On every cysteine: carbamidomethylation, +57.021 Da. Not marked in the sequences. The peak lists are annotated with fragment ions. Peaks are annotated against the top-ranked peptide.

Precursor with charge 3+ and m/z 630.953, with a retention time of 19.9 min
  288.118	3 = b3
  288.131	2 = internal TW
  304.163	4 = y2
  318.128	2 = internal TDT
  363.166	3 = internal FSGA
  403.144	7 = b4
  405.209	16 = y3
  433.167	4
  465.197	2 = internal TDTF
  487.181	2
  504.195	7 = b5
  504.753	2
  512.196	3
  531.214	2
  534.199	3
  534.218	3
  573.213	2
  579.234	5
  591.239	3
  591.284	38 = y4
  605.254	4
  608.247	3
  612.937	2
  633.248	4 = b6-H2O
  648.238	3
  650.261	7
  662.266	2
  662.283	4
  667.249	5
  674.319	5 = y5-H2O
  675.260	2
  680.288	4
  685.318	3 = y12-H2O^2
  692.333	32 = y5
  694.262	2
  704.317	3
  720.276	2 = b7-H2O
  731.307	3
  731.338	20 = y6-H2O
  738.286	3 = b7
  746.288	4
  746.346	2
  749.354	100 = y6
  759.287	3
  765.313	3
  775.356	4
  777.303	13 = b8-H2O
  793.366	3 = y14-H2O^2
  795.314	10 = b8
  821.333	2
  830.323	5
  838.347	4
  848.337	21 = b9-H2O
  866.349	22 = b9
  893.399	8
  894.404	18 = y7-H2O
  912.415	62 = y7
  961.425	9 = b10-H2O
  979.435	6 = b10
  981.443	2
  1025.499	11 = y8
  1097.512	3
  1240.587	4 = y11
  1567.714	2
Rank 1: ADTDTFSGALYGTWTER, 99%
Modifications: none; Molecular formula: C83H119N21O30; Share of listed intensity explained: 79%; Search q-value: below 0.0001

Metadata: The origin of the sample is Akkermansia muciniphila ATCC BAA-835. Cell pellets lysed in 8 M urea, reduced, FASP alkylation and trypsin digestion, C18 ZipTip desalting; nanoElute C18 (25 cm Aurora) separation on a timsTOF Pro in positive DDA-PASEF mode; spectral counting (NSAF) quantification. Recorded for this sample: strain: ATCC BAA-835; treatment: monoculture; medium: BHI base medium; material: cell pellet; time: 24 h. The protease here was trypsin. The peptides were measured on timsTOF Pro.